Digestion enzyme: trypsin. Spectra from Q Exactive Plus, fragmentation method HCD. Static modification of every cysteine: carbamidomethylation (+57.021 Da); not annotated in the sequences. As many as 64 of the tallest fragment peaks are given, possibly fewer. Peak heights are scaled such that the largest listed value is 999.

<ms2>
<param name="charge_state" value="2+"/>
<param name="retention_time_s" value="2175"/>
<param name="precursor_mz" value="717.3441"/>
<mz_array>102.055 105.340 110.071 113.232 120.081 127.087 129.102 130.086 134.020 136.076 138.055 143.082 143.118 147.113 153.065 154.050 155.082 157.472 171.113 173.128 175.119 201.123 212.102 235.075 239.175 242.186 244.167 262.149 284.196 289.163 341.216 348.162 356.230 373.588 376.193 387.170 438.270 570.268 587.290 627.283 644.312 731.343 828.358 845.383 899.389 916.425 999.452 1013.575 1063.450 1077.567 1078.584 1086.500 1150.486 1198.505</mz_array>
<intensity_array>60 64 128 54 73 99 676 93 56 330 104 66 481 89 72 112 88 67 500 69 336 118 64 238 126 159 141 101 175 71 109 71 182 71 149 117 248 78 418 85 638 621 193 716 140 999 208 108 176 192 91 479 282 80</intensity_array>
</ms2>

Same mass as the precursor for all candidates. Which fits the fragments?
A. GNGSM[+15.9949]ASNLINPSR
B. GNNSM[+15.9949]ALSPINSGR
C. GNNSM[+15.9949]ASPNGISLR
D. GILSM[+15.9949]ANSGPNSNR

D
Matches among the b and y ions: 2 for A, 1 for B, 1 for C and 12 for D.

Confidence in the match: very strong, 99%
Matched peaks: 127.09: internal GP-CO; 143.12: a2; 155.08: internal GP; 171.11: b2; 173.13: internal LS-CO; 175.12: y1; 201.12: internal LS; 212.10: internal PN; 235.08: internal SM[+15.9949]; 284.20: b3; 289.16: y2; 348.16: internal LSM[+15.9949]; 376.19: y3; 570.27: y5-NH3; 587.29: y5; 627.28: y6-NH3; 644.31: y6; 731.34: y7; 828.36: y8-NH3; 845.38: y8; 899.39: y9-NH3; 916.43: y9; 1063.45: y10; 1150.49: y11